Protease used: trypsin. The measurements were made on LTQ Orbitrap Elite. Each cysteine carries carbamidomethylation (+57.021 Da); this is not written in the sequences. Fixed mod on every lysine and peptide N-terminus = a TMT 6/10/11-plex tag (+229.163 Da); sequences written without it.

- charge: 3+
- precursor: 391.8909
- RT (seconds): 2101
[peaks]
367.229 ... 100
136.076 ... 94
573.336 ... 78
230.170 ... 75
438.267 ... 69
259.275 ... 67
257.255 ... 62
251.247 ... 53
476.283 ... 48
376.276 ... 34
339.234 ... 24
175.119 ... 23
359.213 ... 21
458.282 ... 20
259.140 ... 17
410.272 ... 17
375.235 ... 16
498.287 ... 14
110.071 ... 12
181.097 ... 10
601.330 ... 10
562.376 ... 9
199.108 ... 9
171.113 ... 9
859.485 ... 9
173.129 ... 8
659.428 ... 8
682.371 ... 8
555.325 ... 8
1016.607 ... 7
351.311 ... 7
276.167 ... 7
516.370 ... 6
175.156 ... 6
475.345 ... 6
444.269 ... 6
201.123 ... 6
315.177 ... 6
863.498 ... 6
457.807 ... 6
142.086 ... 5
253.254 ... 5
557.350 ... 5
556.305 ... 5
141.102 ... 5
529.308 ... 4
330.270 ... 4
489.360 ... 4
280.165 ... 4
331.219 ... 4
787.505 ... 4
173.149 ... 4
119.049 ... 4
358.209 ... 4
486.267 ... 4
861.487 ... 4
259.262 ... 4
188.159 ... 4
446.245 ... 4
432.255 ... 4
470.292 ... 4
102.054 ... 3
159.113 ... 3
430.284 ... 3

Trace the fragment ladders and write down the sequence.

The precursor m/z of 391.8909 at charge 3+ translates to a neutral mass of 1172.651 Da.

Start at 19.018 (water plus a proton) and follow the y series from the C-terminus:
y1 175.119: +156.101 = R
y2 276.167: +101.048 = T
y3 375.235: +99.068 = V
y4 476.283: +101.048 = T
y5 573.336: +97.053 = P
Final y -> MH+: 600.32 = an unassigned stretch

Beginning at a proton (1.007), read the b ions from the N-terminus:
b1 367.229: +366.222 = H with the terminal +229.16
b2 438.267: +71.038 = A
b3 601.330: +163.063 = Y

The spectrum is assigned to HAYPTVTR, calculated mass 1172.650 Da.

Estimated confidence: 99%
Annotated peaks:
b1	367.229
immonium Y	136.076
y5	573.336
intact tag	230.170
b2	438.267
y4	476.283
a1	339.234
y1	175.119
y2-NH3	259.140
a2	410.272
y3	375.235
immonium H	110.071
int(PT-H2O)	181.097
b3	601.330
int(PT)	199.108
int(PT-CO)	171.113
int(TV-CO)	173.129
y5-H2O	555.325
y2	276.167
int(TV)	201.123
y5-NH3	556.305
y3-NH3	358.209